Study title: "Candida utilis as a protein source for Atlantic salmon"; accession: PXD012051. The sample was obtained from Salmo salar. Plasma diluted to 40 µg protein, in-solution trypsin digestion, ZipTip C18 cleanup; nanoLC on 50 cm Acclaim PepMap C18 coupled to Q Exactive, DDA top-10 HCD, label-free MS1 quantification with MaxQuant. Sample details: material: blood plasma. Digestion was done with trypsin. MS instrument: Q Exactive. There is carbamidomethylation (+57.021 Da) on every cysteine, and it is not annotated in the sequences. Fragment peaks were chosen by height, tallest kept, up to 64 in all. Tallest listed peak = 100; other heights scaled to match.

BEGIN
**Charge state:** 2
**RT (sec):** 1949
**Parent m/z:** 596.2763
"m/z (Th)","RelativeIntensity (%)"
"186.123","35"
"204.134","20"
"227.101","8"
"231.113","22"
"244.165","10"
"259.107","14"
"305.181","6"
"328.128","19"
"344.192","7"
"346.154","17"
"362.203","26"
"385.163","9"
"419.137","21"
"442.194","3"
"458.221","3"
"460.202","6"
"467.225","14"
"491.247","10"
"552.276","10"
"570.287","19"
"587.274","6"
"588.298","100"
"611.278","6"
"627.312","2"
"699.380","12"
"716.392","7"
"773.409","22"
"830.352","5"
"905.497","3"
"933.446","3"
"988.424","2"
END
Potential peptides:
1) (pyro)-QFCGKPEGTGK (0.99)
Modifications: cyclisation to pyroglutamate on the N-terminus
Theoretical neutral mass: 1190.5390 Da
Explained intensity: 83%
Organism: Salmo salar
Precursor neutral mass: 1190.538 Da
Residues the ladder does not order: Q1-F2, G10-K11
Annotated peaks: {"588.298": "y6", "186.123": "y2-18", "362.203": "y4", "231.113": "a2", "773.409": "y8", "419.137": "b3", "204.134": "y2", "570.287": "y6-18", "346.154": "internal-CGK", "467.225": "y9^2", "259.107": "b2", "491.247": "y5", "227.101": "internal-PE", "716.392": "y7", "344.192": "y4-18", "587.274": "prec-18^2", "305.181": "y3", "830.352": "b7", "442.194": "internal-PEGTG", "933.446": "y9", "458.221": "y9-18^2", "988.424": "b9"}